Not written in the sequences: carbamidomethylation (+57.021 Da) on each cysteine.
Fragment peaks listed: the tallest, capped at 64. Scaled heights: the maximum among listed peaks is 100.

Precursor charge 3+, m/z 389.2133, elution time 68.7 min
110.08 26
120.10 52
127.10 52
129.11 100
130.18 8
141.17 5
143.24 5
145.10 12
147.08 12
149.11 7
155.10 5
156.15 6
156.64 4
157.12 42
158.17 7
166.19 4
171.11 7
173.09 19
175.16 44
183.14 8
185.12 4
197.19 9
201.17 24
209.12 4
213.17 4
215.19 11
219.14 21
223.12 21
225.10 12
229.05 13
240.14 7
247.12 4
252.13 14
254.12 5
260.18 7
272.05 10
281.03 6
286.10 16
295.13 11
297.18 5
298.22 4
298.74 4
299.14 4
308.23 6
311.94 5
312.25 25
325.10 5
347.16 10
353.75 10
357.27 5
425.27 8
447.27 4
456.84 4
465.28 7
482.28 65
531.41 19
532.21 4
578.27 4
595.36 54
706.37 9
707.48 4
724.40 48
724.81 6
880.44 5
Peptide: GDLGVELGLHR - 99%
Chemical formula: C50H84N16O16
Theoretical neutral mass: 1164.6251 Da
Matched intensity: 44%
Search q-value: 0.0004
From protein: Pyruvate kinase (AB1Y20_019140, A0AB34JQV2)
Position in protein: 320-330
Residues the ladder does not order: G1-D2, G4-V5
What each peak is: y1 (175.16); y2 (312.25); y2(2+) (156.64); y3 (425.27); y4 (482.28); y5 (595.36); y6 (724.40); y8 (880.44); b2 (173.09); b3 (286.10); y1-18 (157.12); y2-17 (295.13); y4-17 (465.28); y6-18 (706.37); y6-18(2+) (353.75); b2-18 (155.10); b4-18 (325.10); a2 (145.10); imm H (110.08); y6-18 iso1 (707.48)

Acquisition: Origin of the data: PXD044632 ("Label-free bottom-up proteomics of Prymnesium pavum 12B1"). The material is from Prymnesium parvum. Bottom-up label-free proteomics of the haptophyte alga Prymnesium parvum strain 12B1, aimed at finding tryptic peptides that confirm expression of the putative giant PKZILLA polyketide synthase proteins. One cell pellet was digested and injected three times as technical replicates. Sample details: strain: 12B1; material: lyophilized cell pellet; extract: tryptic peptides (urea/SDS lysate). The sample was digested using trypsin. Acquisition: HCD on Orbitrap Fusion. The fragment scans are low resolution (about ±0.5 m/z).